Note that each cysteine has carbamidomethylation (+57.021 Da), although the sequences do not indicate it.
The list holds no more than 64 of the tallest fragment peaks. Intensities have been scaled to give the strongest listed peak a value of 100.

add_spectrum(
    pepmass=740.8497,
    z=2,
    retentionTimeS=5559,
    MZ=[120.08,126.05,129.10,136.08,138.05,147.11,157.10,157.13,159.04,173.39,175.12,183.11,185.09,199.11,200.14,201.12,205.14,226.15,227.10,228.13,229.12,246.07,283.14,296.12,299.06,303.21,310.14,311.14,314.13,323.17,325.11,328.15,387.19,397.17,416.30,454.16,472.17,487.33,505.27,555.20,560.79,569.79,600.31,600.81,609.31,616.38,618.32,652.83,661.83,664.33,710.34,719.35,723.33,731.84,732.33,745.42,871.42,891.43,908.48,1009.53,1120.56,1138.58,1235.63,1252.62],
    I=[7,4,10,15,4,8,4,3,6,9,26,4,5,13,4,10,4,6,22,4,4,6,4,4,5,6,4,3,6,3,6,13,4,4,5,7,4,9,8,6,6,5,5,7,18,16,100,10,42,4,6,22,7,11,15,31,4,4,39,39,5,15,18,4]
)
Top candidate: [Carbamyl]-DSPETYEEALKR
How sure: probable, 85%
Chemical formula: C62H97N17O25
Error: +0.5 ppm
Matched intensity: 76%
Cleavages seen: 11 of 11
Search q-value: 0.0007
Labelled peaks:
  175.12 y1
  303.21 y2
  416.30 y3
  487.33 y4
  616.38 y5
  745.42 y6
  908.48 y7
  1009.53 y8
  505.27 y8++
  1138.58 y9
  569.79 y9++
  1235.63 y10
  618.32 y10++
  661.83 y11++
  159.04 b1
  246.07 b2
  472.17 b4
  1120.56 y9-H2O
  560.79 y9-H2O++
  609.31 y10-H2O++
  652.83 y11-H2O++
  325.11 b3-H2O
  454.16 b4-H2O
  555.20 b5-H2O
  731.84 precursor-H2O++
  732.33 precursor-NH3++
  157.10 SP-CO internal
  185.09 SP internal
  199.11 PE-CO internal
  227.10 PE internal
  296.12 SPE-H2O internal
  310.14 PET-H2O internal
  314.13 SPE internal
  328.15 PET internal
  136.08 immonium Y

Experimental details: Sample conditions: organism: human gut microbiota; material: fecal microbes (stool). Digestion protease: trypsin. Recorded with HCD fragmentation (instrument: Orbitrap Fusion).